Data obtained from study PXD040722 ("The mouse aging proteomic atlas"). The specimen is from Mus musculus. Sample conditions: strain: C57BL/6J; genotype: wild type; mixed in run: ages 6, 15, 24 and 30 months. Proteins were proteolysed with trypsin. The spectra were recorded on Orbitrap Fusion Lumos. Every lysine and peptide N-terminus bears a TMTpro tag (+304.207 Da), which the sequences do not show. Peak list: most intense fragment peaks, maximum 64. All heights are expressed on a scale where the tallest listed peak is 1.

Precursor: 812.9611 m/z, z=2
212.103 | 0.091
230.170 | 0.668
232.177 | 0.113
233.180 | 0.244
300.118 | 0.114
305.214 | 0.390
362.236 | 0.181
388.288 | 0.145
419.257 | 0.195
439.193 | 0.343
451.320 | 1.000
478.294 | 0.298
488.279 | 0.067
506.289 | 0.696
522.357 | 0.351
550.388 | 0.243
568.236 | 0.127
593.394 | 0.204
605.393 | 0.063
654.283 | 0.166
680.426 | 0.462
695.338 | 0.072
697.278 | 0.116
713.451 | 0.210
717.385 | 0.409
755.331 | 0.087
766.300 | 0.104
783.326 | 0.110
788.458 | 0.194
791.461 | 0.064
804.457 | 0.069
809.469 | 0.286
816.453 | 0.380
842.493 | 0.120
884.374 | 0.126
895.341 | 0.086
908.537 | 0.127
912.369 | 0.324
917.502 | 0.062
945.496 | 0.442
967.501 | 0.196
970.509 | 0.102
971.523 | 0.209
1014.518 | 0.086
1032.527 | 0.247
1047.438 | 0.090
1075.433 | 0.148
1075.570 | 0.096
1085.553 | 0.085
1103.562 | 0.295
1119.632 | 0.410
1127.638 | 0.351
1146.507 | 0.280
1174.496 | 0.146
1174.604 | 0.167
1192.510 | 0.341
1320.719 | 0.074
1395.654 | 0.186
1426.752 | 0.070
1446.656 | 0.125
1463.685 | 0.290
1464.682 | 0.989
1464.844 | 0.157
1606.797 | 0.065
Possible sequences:
#1 GGSPNVESAAK - 99%
Formula: C57[13C]14H119N15[15N]4O23
Share of listed intensity explained: 49%
Cleavages seen: 9 of 10
Protein match: Guanine nucleotide-binding protein-like 3 (Gnl3, Q8CI11)
Protein positions: 373-383
Measured neutral mass: 1623.908 Da
Order not fixed by the main ion series: P4-N5
Fragment assignments:
212.103: int. PN
305.214: whole tag
362.236: b1
419.257: b2
451.320: y1
478.294: a3
488.279: b3-H2O
506.289: b3
522.357: y2
593.394: y3
680.426: y4
717.385: b5
788.458: a6
791.461: y5-H2O
809.469: y5
816.453: b6
908.537: y6
917.502: a7
945.496: b7
1014.518: b8-H2O
1032.527: b8
1075.570: a9
1085.553: b9-H2O
1103.562: b9
1119.632: y8
1174.604: b10